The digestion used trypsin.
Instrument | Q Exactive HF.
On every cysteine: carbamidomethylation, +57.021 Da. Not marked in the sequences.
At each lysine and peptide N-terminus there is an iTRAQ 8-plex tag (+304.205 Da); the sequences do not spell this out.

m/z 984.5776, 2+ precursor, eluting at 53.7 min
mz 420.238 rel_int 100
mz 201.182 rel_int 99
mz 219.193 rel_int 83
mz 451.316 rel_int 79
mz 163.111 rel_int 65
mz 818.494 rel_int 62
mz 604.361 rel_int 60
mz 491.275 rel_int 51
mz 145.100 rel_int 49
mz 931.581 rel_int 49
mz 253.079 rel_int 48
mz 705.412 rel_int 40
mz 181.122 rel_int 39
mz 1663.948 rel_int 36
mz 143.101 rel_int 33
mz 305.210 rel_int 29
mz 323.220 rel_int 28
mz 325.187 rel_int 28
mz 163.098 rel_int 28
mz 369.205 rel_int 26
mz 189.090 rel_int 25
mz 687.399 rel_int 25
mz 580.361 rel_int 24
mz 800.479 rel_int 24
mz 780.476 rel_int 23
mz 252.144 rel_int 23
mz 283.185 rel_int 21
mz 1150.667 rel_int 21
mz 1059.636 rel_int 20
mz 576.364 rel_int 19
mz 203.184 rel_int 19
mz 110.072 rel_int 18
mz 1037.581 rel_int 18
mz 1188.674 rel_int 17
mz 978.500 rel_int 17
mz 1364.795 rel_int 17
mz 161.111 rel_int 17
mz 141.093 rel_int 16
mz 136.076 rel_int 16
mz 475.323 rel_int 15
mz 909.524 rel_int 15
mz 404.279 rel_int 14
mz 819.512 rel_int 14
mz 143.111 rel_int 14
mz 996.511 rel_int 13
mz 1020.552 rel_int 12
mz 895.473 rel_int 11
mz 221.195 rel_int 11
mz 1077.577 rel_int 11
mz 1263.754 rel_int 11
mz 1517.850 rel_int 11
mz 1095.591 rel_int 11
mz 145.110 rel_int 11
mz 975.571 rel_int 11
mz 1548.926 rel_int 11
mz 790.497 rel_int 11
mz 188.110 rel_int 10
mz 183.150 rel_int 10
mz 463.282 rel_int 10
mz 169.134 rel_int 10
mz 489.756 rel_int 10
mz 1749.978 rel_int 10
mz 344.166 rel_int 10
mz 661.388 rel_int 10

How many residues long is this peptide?
The peptide is 12 residues long.

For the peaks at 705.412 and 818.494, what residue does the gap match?
The spacing comes out at 113.082. That corresponds to leucine or isoleucine (L/I), residue mass 113.084.

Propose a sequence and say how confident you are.
DALTLIQESIEK (99%)

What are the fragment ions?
{"y1": 451.316, "y2": 580.361, "y4": 780.476, "y5": 909.524, "y6": 1037.581, "y7": 1150.667, "y8": 1263.754, "y9": 1364.795, "y11": 1548.926, "b1": 420.238, "b2": 491.275, "b3": 604.361, "b4": 705.412, "b5": 818.494, "b6": 931.581, "b7": 1059.636, "b8": 1188.674, "b11": 1517.850, "y6-NH3": 1020.552, "b4-H2O": 687.399, "b5-H2O": 800.479, "a2": 463.282, "a3": 576.364, "a5": 790.497, "precursor-H2O++": 975.571}